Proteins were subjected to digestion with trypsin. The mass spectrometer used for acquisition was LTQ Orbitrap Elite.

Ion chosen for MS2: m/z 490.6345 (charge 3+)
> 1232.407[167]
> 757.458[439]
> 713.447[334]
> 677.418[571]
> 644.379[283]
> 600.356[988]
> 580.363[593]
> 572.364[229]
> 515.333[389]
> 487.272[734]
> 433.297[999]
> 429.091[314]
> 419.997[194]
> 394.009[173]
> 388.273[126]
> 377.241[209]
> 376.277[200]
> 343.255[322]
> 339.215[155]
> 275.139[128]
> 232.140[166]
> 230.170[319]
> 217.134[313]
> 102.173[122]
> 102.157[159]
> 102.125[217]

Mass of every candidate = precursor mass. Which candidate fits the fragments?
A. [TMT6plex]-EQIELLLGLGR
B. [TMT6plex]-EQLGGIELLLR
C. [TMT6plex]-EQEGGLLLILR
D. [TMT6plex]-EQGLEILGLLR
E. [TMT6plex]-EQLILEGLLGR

Option: E; peptide: [TMT6plex]-EQLILEGLLGR.

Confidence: firm, 99%
Peak assignments:
* 232.14 = y2 +GR
* 515.33 = y5 +GLL
* 644.38 = y6 +E
* 757.46 = y7 +L
* 487.27 = b2 +[TMT6plex]-EQ
* 600.36 = b3 +L
* 713.45 = b4 +I
* 572.36 = a3
* 230.17 = cleaved tag